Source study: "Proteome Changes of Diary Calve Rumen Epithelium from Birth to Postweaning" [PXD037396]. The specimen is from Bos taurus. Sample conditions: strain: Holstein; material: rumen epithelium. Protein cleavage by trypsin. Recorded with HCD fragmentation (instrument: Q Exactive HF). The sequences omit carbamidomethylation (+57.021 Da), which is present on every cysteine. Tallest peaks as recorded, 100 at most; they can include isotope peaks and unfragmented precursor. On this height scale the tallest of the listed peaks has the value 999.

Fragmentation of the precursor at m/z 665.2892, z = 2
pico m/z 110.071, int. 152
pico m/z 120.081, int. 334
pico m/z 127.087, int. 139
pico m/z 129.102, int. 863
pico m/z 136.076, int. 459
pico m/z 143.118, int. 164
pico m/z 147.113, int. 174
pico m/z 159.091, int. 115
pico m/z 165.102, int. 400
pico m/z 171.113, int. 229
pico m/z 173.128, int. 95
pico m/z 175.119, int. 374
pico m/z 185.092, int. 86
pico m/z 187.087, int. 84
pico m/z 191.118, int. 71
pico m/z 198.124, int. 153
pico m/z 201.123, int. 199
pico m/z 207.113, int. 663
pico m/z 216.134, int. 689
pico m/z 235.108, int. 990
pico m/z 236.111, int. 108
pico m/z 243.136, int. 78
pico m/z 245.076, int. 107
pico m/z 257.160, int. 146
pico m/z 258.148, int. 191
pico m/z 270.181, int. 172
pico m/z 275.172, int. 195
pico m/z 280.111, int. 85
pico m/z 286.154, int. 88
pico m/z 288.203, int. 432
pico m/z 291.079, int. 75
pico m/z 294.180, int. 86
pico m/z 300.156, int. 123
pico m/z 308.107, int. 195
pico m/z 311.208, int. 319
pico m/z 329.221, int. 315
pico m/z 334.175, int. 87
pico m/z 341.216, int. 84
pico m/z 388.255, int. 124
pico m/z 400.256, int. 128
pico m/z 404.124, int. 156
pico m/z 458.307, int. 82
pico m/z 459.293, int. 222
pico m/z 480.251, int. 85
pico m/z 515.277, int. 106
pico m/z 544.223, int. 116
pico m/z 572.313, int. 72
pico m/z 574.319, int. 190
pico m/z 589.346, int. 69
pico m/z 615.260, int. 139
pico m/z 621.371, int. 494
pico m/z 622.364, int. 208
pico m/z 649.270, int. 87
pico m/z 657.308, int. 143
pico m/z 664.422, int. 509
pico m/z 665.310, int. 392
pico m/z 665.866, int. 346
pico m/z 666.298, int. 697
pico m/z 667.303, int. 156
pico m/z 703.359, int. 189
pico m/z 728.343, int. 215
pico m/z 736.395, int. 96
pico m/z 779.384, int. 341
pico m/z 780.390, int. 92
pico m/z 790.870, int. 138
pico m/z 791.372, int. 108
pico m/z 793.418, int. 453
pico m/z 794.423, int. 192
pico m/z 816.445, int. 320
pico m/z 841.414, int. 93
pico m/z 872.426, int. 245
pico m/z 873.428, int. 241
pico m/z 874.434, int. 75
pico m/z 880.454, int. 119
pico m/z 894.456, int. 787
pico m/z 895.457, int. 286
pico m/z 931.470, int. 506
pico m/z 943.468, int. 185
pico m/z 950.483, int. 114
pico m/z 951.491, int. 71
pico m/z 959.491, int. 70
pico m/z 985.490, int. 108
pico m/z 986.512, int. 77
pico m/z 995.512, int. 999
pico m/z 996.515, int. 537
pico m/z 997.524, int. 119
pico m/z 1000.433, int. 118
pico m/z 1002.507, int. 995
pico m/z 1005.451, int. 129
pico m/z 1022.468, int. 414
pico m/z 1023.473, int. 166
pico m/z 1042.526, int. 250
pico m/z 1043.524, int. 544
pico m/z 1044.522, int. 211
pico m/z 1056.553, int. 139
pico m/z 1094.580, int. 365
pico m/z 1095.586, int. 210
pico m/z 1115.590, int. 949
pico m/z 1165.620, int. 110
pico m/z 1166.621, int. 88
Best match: FCQDLPCFSR
Match confidence: 90%
Mods: only the fixed ones
Molecular formula: C57H84N16O17S2
Precursor mass error: -0.2 ppm
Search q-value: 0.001
From protein: Histone acetyltransferase type B catalytic subunit (HAT1, A0A3S5ZPM2)
Protein positions: 322-331
Organism: Bos taurus
Neutral mass: 1328.564 Da
Order not fixed by the main ion series: F1-C2, Q3-D4, L5-S9
Peak assignments: 175.12 [y1], 779.38 [y6], 1022.47 [y8], 308.11 [b2], 1005.45 [y8-NH3], 280.11 [a2], 120.08 [Imm-F], 780.39 [y6 M+1], 1023.47 [y8 M+1]
Further peaks fit a co-eluting peptide: YAVTTGDYGIIR [z=2] - 235.11 [b2], 288.20 [y2], 334.18 [b3], 458.31 [y4], 621.37 [y5], 736.40 [y6], 793.42 [y7], 995.51 [y9], 1094.58 [y10], 1165.62 [y11]